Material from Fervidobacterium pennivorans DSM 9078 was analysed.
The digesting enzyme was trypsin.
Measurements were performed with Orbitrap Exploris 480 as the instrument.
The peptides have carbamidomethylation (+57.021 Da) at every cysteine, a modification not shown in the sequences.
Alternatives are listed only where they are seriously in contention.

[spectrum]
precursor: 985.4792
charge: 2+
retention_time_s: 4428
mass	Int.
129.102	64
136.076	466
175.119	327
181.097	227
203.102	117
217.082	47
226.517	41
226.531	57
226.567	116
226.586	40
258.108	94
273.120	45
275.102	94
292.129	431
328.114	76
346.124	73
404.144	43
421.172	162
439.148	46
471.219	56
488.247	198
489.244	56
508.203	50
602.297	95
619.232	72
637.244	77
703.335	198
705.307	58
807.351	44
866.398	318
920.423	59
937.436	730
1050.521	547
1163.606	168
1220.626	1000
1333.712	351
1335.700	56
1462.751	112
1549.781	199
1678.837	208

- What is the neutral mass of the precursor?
  The neutral mass is 1968.944 Da, from (m/z − 1.00728) × 2.

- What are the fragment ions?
  175.119 is y1+ +R, 488.247 is y4+ +PTD, 703.335 is y6+ +TN, 866.398 is y7+ +Y, 937.436 is y8+ +A, 1050.521 is y9+ +I, 1163.606 is y10+ +L, 1220.626 is y11+ +G, 1333.712 is y12+ +I, 1462.751 is y13+ +E, 1549.781 is y14+ +S, 1678.837 is y15+ +E, 292.129 is b2+ +YQ, 421.172 is b3+ +E, 508.203 is b4+ +S, 637.244 is b5+ +E, 807.351 is b7+ +IG, 273.120 is y2-NH3+, 471.219 is y4-NH3+, 275.102 is b2-NH3+, 404.144 is b3-NH3+, 619.232 is b5-H2O+, 217.082 is int ES, 258.108 is int QE, 328.114 is int ESE-H2O, 346.124 is int ESE, 136.076 is immonium Y

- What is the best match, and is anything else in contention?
  YQESEIGLIAYTNPTDR, 99%

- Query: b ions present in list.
  b2, b3, b4, b5 and b7.